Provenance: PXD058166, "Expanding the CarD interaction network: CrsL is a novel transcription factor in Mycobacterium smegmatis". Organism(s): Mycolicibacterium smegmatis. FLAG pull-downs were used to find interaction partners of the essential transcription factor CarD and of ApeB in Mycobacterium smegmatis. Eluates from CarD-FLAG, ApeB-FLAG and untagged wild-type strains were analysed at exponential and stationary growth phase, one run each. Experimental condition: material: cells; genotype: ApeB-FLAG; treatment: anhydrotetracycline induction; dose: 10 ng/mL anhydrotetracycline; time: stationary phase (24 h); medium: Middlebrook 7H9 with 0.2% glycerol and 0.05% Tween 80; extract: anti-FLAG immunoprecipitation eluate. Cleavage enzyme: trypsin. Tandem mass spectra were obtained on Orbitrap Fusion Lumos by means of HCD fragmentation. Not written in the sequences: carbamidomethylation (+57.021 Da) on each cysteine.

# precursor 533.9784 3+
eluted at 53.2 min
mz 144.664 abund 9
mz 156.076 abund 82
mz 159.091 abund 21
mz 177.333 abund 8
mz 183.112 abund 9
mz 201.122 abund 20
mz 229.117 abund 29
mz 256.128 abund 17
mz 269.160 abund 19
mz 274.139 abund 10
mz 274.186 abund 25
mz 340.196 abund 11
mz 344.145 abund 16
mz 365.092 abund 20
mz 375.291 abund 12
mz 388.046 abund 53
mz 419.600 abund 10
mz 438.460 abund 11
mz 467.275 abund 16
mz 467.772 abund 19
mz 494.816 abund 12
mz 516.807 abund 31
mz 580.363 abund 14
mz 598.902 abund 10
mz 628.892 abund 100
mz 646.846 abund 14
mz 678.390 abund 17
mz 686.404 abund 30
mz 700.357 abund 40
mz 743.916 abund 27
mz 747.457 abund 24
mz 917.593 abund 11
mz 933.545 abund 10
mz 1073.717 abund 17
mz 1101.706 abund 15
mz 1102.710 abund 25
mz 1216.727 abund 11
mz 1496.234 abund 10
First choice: IDDPILRVPQLAIH
Confidence: high
Competing matches: none
Modifications: none
Calculated monoisotopic mass: 1598.9144 Da
Precursor mass error: -0.7 ppm
From protein: Probable M18 family aminopeptidase 2 (apeB, I7FLC6)
Location: 140-153
Protein's organism: Mycolicibacterium smegmatis
Order taken from the database: I5-V8, P9-L11
Peak assignments: y(1) (156.08), a(2) (201.12), b(2) (229.12), y(2) (269.16), y(3) (340.20), b(3) (344.15), y(11)+++ (419.60), y(10)++ (580.36), y(11)++ (628.89), y(6) (678.39), y(12)++ (686.40), y(13)++ (743.92)